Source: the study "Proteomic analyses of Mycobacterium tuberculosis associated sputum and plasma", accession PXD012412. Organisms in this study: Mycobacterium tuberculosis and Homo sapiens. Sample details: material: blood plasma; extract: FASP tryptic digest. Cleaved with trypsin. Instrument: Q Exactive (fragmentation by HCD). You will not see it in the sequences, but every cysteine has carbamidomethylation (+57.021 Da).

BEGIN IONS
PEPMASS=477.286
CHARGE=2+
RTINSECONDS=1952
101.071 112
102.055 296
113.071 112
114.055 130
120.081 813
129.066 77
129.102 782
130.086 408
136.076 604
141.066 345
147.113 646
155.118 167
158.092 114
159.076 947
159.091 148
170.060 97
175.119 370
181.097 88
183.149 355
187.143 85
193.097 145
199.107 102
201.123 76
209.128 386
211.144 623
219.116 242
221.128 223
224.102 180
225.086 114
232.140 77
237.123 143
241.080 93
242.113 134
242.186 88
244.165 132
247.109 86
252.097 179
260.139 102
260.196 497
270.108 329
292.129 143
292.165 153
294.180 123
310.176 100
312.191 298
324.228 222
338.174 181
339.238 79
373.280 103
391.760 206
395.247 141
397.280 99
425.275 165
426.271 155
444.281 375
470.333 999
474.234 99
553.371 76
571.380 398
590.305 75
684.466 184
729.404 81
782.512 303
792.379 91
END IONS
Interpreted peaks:
147.113	y1
260.196	y2
373.280	y3
470.333	y4
159.076	b2
129.102	y1-18
130.086	y1-17
242.186	y2-18
141.066	b2-18
270.108	b3-18
294.180	VPP internal
324.228	PLI internal
102.055	immonium E
Putative peptide: GTEVPPLIK, very strong
Chemical formula: C44H76N10O13 | Intensity explained: 37% | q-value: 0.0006 | Protein match: Matrix-remodeling-associated protein 5 (MXRA5, Q9NR99) | Location: 798-806 | Neutral mass: 952.557 Da